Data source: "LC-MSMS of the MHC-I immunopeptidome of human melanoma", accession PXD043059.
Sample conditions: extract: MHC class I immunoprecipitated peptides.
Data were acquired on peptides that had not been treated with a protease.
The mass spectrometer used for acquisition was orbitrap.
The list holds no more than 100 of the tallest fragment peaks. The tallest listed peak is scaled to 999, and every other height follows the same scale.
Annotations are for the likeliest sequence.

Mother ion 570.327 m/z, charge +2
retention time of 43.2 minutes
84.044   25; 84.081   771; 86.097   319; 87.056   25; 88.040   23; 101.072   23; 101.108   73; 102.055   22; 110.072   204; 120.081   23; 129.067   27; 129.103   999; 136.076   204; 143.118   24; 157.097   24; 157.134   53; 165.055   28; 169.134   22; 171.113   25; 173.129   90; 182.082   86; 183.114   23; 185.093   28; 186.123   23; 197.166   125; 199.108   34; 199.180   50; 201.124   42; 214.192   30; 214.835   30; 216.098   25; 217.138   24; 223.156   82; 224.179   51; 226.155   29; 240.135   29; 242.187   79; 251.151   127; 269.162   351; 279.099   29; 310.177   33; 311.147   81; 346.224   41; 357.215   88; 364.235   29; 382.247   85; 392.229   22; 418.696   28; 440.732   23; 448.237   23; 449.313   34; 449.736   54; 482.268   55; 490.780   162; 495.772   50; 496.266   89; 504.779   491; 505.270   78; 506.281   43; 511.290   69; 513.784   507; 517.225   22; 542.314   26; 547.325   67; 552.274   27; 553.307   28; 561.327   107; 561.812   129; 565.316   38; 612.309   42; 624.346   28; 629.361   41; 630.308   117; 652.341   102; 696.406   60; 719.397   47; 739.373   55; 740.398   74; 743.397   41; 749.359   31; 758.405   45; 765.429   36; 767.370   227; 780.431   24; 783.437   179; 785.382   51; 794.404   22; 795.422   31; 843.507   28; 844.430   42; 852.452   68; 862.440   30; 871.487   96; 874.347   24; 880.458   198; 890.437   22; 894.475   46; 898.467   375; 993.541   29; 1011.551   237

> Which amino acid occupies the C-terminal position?
Leucine or isoleucine (L/I).

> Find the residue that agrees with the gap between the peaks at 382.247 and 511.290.
Difference 129.043, in line with glutamate (E) (residue mass 129.043).

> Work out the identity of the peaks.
{"269.162": "y2 +HI", "382.247": "y3 +L", "511.290": "y4 +E", "696.406": "y6 +GK", "783.437": "y7 +S", "898.467": "y8 +D", "449.736": "y8++", "1011.551": "y9 +L", "506.281": "y9++", "242.187": "b2 +KL", "357.215": "b3 +D", "629.361": "b6 +SGK", "758.405": "b7 +E", "871.487": "b8 +L", "504.779": "b9++ +H", "251.151": "y2-H2O", "364.235": "y3-H2O", "765.429": "y7-H2O", "880.458": "y8-H2O", "440.732": "y8-H2O++", "993.541": "y9-H2O", "224.179": "b2-H2O", "740.398": "b7-H2O", "495.772": "b9-H2O++", "496.266": "b9-NH3++", "101.108": "a1", "214.192": "a2", "561.327": "precursor-H2O++", "561.812": "precursor-NH3++", "186.123": "GK internal", "84.044": "Imm-E-H2O", "84.081": "Imm-K-NH3", "86.097": "Imm-L/I", "88.040": "Imm-D", "102.055": "Imm-E", "110.072": "Imm-H"}

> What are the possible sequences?
KLDSGKELHI [very strong]